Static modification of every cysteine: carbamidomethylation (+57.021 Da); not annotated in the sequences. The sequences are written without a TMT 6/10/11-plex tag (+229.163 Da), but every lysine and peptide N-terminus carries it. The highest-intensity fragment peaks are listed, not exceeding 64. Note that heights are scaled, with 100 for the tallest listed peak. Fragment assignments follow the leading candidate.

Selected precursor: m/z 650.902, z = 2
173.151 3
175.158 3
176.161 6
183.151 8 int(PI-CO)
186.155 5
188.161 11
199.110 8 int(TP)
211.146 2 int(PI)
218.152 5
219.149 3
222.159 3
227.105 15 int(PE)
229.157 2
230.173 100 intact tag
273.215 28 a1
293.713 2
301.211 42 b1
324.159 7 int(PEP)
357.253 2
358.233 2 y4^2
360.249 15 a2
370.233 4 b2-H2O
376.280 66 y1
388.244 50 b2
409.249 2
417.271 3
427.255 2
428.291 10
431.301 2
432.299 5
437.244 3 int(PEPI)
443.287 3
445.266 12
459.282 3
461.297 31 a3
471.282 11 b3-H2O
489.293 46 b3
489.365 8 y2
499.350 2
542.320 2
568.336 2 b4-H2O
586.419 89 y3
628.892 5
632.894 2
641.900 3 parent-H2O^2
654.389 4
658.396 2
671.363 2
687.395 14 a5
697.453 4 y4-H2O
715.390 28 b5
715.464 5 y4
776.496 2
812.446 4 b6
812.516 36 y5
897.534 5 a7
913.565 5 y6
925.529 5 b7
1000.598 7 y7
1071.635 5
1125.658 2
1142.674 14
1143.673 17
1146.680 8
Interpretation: ASTPEPIK [99%]
Calculated monoisotopic mass: 1299.7804 Da | Explained intensity: 81% | Cleavages seen: 7 of 7 | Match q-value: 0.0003 | Order taken from the database: none

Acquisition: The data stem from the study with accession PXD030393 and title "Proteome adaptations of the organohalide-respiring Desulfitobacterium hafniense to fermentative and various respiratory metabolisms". The sample under study is from Desulfitobacterium hafniense DCB-2. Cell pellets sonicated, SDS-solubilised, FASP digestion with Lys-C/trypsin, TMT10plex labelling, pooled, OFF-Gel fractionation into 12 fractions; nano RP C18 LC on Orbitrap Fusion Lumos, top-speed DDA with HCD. The sample: strain: DCB-2; material: cells; extract: OFF-Gel peptide fraction; fraction: 07. The protein sample was treated with trypsin for digestion. Peptides were fragmented with HCD and the spectra were recorded on Orbitrap Fusion Lumos.